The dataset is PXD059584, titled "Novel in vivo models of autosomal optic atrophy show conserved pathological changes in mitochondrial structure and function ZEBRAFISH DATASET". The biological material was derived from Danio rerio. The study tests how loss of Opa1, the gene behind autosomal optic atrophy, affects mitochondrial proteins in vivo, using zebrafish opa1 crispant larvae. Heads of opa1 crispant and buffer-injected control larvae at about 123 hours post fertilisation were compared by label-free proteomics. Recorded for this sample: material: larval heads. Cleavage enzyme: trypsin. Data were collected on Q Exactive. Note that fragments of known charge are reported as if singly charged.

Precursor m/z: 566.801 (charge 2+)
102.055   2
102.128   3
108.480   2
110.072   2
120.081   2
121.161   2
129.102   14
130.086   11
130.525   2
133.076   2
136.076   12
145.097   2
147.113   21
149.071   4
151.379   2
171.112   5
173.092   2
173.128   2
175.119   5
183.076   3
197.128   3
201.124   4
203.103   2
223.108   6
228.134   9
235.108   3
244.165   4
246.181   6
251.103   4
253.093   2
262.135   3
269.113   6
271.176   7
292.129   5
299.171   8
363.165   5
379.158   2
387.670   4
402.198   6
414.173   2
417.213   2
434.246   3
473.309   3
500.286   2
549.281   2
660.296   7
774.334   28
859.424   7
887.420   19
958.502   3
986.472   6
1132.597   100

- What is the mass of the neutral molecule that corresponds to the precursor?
  Evaluating 2 × (m/z − 1.00728) gives 1131.587 Da.

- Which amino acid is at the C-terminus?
  Lysine [K].

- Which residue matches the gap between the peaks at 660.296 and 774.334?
  With a residue mass of 114.043, asparagine (N) matches the gap of 114.038.

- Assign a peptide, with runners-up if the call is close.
  * ATRSEDNIVK - 99%

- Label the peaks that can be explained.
  immonium E (102.055), y1-H2O (129.102), y1-NH3 (130.086), a2 (145.097), y1 (147.113), b2 (173.092), y2 (246.181), b7-NH3++ (379.158), b7++ (387.670), y4 (473.309), b6 (660.296), b7 (774.334), a8 (859.424), b8 (887.420), b9 (986.472), precursor (1132.597)

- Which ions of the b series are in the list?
  b2, b6, b7, b8 and b9.

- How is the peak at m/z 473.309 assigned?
  It is y4 at m/z 473.309: the last 4 residues (NIVK), charge 1+.

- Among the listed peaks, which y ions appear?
  y1, y2 and y4.

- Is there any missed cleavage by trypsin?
  Yes: after R3 (1 in all).